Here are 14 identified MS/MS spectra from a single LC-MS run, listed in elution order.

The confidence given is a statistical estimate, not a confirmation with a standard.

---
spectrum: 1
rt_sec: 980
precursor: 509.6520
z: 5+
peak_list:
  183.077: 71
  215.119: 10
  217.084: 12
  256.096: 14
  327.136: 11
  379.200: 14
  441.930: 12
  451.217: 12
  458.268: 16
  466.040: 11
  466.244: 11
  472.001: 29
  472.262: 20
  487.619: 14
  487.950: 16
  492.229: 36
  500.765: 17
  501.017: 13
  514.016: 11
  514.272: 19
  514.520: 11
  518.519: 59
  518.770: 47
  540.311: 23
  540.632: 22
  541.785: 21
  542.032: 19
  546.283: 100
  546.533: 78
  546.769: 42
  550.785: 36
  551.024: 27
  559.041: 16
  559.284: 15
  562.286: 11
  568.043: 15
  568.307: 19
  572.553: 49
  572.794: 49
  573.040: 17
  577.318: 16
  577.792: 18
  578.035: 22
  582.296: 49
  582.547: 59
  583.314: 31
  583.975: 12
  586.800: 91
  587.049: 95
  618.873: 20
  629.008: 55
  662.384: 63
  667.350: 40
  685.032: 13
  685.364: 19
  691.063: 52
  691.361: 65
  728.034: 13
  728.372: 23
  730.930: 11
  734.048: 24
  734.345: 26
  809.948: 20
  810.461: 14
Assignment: EAGSEADHEGTHSTKRGHAKSRPV
Match confidence: 90%
Peak identities: y4 at 458.268, y11²⁺ at 618.873, y12²⁺ at 662.384, y12³⁺ at 441.930, y13²⁺ at 730.930, y13³⁺ at 487.619, y15²⁺ at 809.948, y15³⁺ at 540.311, y16³⁺ at 583.314, y17³⁺ at 629.008, y18³⁺ at 667.350, y20³⁺ at 734.048, b2-H2O at 183.077, b4-H2O at 327.136, y13³⁺ iso1 at 487.950

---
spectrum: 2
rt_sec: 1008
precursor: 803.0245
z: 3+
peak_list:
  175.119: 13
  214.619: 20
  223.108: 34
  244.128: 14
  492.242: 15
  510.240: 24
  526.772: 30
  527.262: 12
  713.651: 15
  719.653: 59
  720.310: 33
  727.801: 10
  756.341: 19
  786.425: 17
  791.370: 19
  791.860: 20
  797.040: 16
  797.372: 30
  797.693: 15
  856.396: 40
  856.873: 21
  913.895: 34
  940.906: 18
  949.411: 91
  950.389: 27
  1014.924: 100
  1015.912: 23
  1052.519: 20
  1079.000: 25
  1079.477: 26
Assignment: SYKMADEAGSEADHEGTHSTKR
Match confidence: 90%
Peak identities: y1 at 175.119, y7 at 786.425, y9 at 1052.519, y9²⁺ at 526.772, y14²⁺ at 756.341, y15²⁺ at 791.860, y16²⁺ at 856.396, y17²⁺ at 913.895, y18²⁺ at 949.411, y19²⁺ at 1014.924, y20²⁺ at 1079.000, y20³⁺ at 719.653, b4 at 510.240, y18-NH3²⁺ at 940.906, b18-NH3²⁺ at 950.389, a2 at 223.108

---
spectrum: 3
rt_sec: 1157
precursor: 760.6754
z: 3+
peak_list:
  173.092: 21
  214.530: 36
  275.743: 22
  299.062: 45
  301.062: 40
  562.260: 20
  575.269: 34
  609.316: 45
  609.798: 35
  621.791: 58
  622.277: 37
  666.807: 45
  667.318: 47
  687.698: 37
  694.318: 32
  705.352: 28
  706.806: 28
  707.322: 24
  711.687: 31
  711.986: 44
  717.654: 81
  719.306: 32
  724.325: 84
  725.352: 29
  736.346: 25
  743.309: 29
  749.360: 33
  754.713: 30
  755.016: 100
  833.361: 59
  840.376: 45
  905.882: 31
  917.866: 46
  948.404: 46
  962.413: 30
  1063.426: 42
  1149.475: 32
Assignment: AERIAYQRNDDDEEEAARE
Match confidence: 90%
Peak identities: y5 at 575.269, y7 at 833.361, y8 at 948.404, y9 at 1063.426, y15²⁺ at 905.882, y16²⁺ at 962.413, b10²⁺ at 609.316, b11²⁺ at 666.807, b12²⁺ at 724.325, a2 at 173.092

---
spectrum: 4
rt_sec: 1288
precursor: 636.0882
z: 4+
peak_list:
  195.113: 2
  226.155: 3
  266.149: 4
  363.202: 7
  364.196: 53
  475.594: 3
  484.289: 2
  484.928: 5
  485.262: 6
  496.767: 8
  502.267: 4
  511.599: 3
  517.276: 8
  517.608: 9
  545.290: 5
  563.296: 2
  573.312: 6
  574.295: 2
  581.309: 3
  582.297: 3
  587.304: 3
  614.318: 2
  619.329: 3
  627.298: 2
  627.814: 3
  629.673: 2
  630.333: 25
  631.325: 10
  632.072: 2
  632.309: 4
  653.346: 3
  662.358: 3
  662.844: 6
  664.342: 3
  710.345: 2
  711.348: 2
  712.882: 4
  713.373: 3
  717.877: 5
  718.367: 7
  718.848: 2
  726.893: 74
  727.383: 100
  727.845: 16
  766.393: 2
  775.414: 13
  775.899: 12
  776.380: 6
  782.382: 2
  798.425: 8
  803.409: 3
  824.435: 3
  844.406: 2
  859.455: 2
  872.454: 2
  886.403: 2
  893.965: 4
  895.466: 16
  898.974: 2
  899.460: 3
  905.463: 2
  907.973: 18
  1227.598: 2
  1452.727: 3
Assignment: KPKVNPFRPGDSEPPPAPGAQRAQ
Match confidence: 90%
Peak identities: y4 at 502.267, y5 at 573.312, y6 at 630.333, y7 at 727.383, y7²⁺ at 364.196, y8 at 798.425, y9 at 895.466, y10²⁺ at 496.767, y11²⁺ at 545.290, b2 at 226.155, b8²⁺ at 484.289, b12²⁺ at 662.358, b13²⁺ at 726.893, b13³⁺ at 484.928, b14²⁺ at 775.414, b14³⁺ at 517.276, b16²⁺ at 872.454, b17²⁺ at 907.973, y7-NH3 at 710.345, b12-H2O²⁺ at 653.346, b13-H2O²⁺ at 717.877, b13-NH3²⁺ at 718.367, b14-H2O²⁺ at 766.393, b17-H2O²⁺ at 898.974, b17-NH3²⁺ at 899.460, PP internal at 195.113, PPA internal at 266.149, PPPA internal at 363.202, b13³⁺ iso1 at 485.262, b14³⁺ iso1 at 517.608

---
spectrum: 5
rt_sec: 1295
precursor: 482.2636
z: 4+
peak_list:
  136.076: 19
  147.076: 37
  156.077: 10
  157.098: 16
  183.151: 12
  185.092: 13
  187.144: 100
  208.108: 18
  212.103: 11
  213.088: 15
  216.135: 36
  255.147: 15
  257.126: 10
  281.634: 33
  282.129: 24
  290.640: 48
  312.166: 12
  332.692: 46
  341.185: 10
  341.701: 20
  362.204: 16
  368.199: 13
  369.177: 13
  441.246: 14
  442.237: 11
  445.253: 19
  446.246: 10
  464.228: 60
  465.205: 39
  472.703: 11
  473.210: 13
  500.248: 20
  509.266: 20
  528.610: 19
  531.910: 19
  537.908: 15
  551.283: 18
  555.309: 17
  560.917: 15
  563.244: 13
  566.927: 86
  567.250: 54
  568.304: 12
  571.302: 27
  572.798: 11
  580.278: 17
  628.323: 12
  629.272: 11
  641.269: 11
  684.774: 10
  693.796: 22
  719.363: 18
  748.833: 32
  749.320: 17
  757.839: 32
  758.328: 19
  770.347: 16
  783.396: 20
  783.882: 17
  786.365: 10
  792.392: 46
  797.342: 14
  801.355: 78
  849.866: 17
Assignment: TIKPDVQKSKEYFSKQ
Match confidence: 90%
Peak identities: y1 at 147.076, y3 at 362.204, y4 at 509.266, y9²⁺ at 572.798, y13²⁺ at 792.392, y13³⁺ at 528.610, y14³⁺ at 571.302, b5 at 555.309, b14³⁺ at 551.283, y8-NH3²⁺ at 500.248, y10-NH3²⁺ at 628.323, y13-H2O²⁺ at 783.396, y13-NH3²⁺ at 783.882, a2 at 187.144, PDVQK internal at 568.304, imm(Y) at 136.076

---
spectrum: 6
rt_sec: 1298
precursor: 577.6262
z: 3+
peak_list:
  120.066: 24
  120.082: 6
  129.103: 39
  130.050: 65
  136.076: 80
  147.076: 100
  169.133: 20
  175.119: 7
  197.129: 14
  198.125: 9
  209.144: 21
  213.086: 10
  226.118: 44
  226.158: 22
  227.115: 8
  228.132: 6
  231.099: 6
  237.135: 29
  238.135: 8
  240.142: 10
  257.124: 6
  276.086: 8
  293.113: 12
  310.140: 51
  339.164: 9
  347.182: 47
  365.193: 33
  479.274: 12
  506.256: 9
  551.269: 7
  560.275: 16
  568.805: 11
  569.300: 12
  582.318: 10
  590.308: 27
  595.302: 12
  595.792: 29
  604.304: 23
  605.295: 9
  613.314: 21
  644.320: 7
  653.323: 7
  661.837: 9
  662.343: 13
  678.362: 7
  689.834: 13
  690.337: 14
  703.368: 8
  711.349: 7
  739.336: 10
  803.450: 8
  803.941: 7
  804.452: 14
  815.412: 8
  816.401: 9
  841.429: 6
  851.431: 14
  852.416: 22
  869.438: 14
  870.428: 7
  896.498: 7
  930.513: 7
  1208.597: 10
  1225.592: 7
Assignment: QQQPHHIPTSAPVYQ
Match confidence: 90%
Peak identities: y1 at 147.076, y2 at 310.140, y4 at 506.256, b2 at 257.124, b7 at 869.438, b11 at 1225.592, b11²⁺ at 613.314, b12²⁺ at 661.837, y1-NH3 at 130.050, y2-NH3 at 293.113, y5-NH3 at 560.275, b6-NH3 at 739.336, b7-H2O at 851.431, b7-NH3 at 852.416, b11-NH3 at 1208.597, b11-H2O²⁺ at 604.304, b12-NH3²⁺ at 653.323, PV-CO internal at 169.133, PV internal at 197.129, QP-CO internal at 198.125, QP internal at 226.118, PHHIP internal at 582.318, imm(Y) at 136.076, b12²⁺ iso1 at 662.343

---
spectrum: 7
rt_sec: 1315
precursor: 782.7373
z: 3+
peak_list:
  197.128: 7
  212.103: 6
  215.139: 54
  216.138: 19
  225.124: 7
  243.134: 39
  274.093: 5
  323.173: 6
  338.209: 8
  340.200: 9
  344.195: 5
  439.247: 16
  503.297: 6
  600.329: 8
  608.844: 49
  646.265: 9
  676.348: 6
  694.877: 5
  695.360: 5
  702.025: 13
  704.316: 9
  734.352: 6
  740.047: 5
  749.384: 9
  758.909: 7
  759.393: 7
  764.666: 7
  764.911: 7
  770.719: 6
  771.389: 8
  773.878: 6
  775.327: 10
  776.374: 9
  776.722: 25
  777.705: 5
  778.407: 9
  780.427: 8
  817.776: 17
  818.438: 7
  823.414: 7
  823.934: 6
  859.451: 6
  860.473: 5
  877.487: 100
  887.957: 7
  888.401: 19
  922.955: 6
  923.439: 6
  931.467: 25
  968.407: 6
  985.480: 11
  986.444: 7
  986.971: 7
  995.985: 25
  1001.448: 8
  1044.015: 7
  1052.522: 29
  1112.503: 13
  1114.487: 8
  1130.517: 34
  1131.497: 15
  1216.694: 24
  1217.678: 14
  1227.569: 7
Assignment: EILESEEKGDPNKPSGFRSVK
Match confidence: 99%
Peak identities: y7 at 780.427, y8 at 877.487, y8²⁺ at 439.247, y9²⁺ at 503.297, y11 at 1216.694, y11²⁺ at 608.844, y13²⁺ at 694.877, y14²⁺ at 758.909, y16²⁺ at 887.957, y17²⁺ at 931.467, y18²⁺ at 995.985, y19²⁺ at 1052.522, y19³⁺ at 702.025, b2 at 243.134, b10 at 1130.517, b11 at 1227.569, y8-NH3 at 860.473, y11-NH3²⁺ at 600.329, y17-NH3²⁺ at 922.955, y18-H2O²⁺ at 986.971, y19-NH3²⁺ at 1044.015, b2-H2O at 225.124, b3-H2O at 338.209, b10-H2O at 1112.503, a2 at 215.139, precursor-H2O³⁺ at 776.722, PN internal at 212.103

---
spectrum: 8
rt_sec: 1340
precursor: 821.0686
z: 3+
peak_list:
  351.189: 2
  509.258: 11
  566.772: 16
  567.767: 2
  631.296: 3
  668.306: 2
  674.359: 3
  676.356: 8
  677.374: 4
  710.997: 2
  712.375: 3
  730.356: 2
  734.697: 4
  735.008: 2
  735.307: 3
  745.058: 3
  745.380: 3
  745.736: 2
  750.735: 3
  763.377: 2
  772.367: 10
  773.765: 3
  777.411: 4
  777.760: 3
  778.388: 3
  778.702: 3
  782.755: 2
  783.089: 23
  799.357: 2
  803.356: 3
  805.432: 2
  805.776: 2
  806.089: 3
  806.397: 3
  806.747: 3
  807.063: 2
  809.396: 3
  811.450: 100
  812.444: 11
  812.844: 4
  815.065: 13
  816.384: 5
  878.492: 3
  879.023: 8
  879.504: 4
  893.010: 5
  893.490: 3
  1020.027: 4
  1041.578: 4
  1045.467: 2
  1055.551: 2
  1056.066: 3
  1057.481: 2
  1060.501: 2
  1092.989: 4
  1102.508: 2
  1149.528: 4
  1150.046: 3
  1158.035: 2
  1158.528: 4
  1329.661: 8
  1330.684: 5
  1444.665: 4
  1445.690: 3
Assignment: KSREGSRTDDEVVQREEEAIQ
Match confidence: 90%
Peak identities: y11 at 1329.661, y12 at 1444.665, y18²⁺ at 1045.467, b9²⁺ at 509.258, b10²⁺ at 566.772, b11²⁺ at 631.296, b13²⁺ at 730.356, y20-H2O²⁺ at 1158.035, y20-NH3²⁺ at 1158.528, b18-NH3²⁺ at 1057.481, b19-NH3²⁺ at 1092.989, precursor-H2O³⁺ at 815.065

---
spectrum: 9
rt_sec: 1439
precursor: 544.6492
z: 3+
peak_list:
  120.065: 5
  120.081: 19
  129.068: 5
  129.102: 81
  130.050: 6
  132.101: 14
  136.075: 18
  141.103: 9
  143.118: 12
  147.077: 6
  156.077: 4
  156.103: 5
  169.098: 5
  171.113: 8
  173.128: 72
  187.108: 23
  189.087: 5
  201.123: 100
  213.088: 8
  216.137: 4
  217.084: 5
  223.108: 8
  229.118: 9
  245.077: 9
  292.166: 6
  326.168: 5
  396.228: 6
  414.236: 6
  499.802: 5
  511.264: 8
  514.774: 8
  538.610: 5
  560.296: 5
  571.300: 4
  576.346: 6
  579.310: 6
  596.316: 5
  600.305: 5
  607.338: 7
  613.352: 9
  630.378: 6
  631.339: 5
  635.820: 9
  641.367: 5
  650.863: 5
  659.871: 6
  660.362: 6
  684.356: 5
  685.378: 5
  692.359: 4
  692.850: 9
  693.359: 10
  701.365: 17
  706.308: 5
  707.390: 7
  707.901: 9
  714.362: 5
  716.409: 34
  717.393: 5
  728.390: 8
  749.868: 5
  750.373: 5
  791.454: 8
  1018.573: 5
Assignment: SLGDKINLSQKKTSI
Match confidence: 90%
Peak identities: y1 at 132.101, y7 at 791.454, y7²⁺ at 396.228, y9 at 1018.573, y11²⁺ at 630.378, y13²⁺ at 716.409, b2 at 201.123, b7 at 728.390, b13²⁺ at 707.390, y13-NH3²⁺ at 707.901, a2 at 173.128

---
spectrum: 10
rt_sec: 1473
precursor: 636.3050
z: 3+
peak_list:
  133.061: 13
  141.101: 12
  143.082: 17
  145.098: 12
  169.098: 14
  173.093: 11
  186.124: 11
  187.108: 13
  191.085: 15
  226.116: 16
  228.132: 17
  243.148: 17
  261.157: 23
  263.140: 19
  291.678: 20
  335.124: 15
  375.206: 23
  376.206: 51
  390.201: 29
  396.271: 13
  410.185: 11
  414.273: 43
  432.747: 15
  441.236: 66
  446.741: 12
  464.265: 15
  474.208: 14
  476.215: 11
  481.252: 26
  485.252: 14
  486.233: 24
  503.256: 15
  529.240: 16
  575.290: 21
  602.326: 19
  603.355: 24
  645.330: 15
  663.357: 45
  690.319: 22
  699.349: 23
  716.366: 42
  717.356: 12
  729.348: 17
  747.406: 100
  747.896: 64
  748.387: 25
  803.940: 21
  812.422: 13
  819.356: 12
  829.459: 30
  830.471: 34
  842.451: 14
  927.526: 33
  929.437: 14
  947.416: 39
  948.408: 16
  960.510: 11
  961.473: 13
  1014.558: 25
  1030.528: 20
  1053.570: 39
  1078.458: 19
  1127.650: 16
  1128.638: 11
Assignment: SMKEVDEQMLNVQNKN
Match confidence: 99%
Peak identities: y1 at 133.061, y2 at 261.157, y3 at 375.206, y4 at 503.256, y5 at 602.326, y6 at 716.366, y7 at 829.459, y8 at 960.510, b4 at 476.215, b5 at 575.290, b6 at 690.319, b7 at 819.356, b7²⁺ at 410.185, b8 at 947.416, b8²⁺ at 474.208, b9 at 1078.458, y2-H2O at 243.148, y4-NH3 at 486.233, y6-NH3 at 699.349, y7-NH3 at 812.422, a2 at 191.085

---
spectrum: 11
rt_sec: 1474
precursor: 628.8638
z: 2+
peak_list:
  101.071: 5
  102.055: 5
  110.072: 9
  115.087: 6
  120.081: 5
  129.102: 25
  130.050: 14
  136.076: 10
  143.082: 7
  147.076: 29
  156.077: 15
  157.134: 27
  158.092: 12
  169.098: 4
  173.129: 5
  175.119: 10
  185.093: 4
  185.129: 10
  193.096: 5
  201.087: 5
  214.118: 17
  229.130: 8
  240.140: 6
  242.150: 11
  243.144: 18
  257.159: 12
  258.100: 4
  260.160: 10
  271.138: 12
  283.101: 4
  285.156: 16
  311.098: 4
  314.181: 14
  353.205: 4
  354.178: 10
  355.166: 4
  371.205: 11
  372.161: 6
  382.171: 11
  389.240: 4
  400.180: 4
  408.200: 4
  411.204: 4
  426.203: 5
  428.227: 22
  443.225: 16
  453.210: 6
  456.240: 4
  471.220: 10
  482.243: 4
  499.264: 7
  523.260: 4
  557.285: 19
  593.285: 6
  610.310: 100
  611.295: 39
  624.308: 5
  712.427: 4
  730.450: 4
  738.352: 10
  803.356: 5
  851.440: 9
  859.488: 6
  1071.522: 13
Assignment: AAAAIEAAAKKLE
Match confidence: 90%
Peak identities: y3 at 389.240, y7 at 730.450, y8 at 859.488, b2 at 143.082, b3 at 214.118, b4 at 285.156, y1-H2O at 130.050, a2 at 115.087, a4 at 257.159, imm(E) at 102.055

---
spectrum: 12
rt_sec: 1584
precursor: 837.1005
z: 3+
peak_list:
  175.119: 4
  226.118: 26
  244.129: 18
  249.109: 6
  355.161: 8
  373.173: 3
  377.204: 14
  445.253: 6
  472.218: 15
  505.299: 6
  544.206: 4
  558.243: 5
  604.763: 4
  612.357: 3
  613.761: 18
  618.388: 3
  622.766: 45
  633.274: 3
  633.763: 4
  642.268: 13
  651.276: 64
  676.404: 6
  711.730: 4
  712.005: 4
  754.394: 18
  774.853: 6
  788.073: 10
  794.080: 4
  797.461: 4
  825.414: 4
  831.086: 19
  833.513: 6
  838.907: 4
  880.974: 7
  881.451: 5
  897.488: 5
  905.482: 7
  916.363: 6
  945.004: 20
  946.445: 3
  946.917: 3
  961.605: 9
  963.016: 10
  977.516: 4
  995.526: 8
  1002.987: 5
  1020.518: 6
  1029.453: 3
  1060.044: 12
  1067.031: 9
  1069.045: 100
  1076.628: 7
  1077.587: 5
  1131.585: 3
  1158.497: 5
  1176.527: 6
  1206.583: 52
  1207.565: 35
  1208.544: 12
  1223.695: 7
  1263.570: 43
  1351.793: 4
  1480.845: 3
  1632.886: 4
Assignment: (ac)-SDKPDMAEIEKFDKSKLKKTE
Match confidence: 98%
Peak identities: y2 at 249.109, y3 at 377.204, y4 at 505.299, y5 at 618.388, y7 at 833.513, y8 at 961.605, y9 at 1076.628, y10 at 1223.695, y10²⁺ at 612.357, y11 at 1351.793, y11²⁺ at 676.404, y12 at 1480.845, y13²⁺ at 797.461, y15²⁺ at 897.488, y16²⁺ at 963.016, y17²⁺ at 1020.518, y18²⁺ at 1069.045, y20³⁺ at 794.080, b3 at 373.173, b8 at 916.363, b9 at 1029.453, b10 at 1158.497, b13²⁺ at 774.853, b14²⁺ at 838.907, b16²⁺ at 946.445, b17²⁺ at 1002.987, b18²⁺ at 1067.031, y18-H2O²⁺ at 1060.044, b3-H2O at 355.161, precursor-H2O³⁺ at 831.086, KPDM internal at 472.218, PDMAE internal at 544.206

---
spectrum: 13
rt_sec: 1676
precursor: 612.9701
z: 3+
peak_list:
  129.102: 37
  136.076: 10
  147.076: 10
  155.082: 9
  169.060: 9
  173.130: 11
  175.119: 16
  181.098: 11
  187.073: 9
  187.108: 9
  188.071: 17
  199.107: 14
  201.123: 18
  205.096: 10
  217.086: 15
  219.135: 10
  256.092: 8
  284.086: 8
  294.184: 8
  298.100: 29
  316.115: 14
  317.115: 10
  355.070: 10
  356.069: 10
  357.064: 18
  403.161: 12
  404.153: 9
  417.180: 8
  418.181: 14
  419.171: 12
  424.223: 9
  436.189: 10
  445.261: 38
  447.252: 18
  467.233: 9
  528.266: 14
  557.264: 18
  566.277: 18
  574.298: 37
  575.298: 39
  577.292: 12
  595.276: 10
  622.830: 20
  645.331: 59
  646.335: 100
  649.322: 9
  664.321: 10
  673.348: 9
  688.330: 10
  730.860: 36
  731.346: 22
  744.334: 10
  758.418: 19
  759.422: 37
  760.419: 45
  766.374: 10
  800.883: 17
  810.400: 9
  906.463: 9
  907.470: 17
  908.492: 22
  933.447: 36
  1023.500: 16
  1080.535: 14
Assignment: ERQKEFDPTITDASLS
Match confidence: 90%
Peak identities: y2 at 219.135, b7 at 933.447, b7²⁺ at 467.233, b9²⁺ at 566.277, b11²⁺ at 673.348, b12²⁺ at 730.860, b13²⁺ at 766.374, y2-H2O at 201.123, b9-H2O²⁺ at 557.264, b14-H2O²⁺ at 800.883

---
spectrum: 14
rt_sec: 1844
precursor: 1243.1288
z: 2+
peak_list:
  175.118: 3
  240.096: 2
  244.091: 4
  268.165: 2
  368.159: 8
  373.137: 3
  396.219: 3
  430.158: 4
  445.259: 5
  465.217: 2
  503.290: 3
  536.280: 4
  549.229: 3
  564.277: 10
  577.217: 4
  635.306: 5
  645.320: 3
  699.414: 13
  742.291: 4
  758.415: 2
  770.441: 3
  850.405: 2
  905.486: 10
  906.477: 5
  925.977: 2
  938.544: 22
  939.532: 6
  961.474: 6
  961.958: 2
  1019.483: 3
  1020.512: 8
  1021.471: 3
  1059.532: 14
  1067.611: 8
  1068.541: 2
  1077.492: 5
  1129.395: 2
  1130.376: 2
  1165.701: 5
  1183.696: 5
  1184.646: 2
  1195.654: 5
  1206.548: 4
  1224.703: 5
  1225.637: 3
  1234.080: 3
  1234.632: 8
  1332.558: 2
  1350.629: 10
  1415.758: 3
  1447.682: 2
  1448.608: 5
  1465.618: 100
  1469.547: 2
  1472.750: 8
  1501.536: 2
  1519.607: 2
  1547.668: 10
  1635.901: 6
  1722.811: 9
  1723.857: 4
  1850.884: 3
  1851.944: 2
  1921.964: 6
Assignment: (pyro)-QQQPVAQSYGGYKEPAAPVSIQR
Match confidence: 99%
Peak identities: y1 at 175.118, y4 at 503.290, y6 at 699.414, y7 at 770.441, y9 at 938.544, y13 at 1415.758, y17²⁺ at 925.977, y18 at 1921.964, y18²⁺ at 961.474, y20²⁺ at 1059.532, b2 at 240.096, b3 at 368.159, b4 at 465.217, b5 at 564.277, b6 at 635.306, b8 at 850.405, a5 at 536.280, precursor-NH3²⁺ at 1234.632, PVA internal at 268.165, QPVA internal at 396.219

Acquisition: The sample was obtained from Homo sapiens. Healthy donors gave serum before a meal and 3, 5, 7 and 9 h after a meal to follow how microbiota-derived (non-human) peptides in the bloodstream change over time after food intake. Serum peptidomes were searched against a combined human and human-microbiota protein database. Experimental condition: material: blood serum; clinical group: healthy; extract: endogenous peptides (below 10 kDa ultrafiltrate, C18 desalted). The samples were not digested with a protease. Instrument = Q Exactive HF.